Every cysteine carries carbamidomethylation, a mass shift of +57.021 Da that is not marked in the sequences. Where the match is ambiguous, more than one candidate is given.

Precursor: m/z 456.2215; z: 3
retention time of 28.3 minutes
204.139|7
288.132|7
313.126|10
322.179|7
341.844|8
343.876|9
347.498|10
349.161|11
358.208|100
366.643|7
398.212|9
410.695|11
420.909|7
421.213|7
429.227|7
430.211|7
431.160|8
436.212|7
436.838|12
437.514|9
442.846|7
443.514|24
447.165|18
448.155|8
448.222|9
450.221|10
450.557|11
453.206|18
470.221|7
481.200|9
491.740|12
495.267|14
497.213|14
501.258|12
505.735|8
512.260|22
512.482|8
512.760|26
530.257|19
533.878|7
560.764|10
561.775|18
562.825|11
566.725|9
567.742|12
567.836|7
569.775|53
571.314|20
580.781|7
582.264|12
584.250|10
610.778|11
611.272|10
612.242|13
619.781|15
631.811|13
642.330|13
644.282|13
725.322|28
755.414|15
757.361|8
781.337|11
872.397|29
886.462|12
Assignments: y4 (358.208), y5 +H (495.267), y6 +F (642.330), y7 +I (755.414), y8 +M (886.462), y9(2+) +H (512.260), y9(3+) (341.844), y10(2+) +D (569.775), b4 (481.200), b5 +M (612.242), b6 +I (725.322), b7 +F (872.397), b10(2+) +HPG (582.264), b11(2+) +G (610.778), y10-H2O(2+) (560.764), a4 (453.206), a5 (584.250), parent-H2O(3+) (450.221), int HPGG (349.161), int IDHM (497.213), parent-H2O(3+) M+1 (450.557), y9(2+) M+1 (512.760)
Top hit: DIDHMIFHPGGK
Confidence: 0.99
Runners-up: -
Formula: C61H91N17O17S
Calculated monoisotopic mass: 1365.6500 Da
Cleavages seen: 9 of 11
Measured neutral mass: 1365.643 Da

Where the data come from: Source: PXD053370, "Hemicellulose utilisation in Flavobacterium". Origin (species): Flavobacterium sp. F52. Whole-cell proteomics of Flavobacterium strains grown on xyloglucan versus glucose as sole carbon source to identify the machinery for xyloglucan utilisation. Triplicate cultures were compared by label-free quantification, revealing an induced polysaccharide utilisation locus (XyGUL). Experimental condition: material: whole cells; medium: minimal A medium with glucose. The sample was digested using trypsin. Run on Orbitrap Fusion.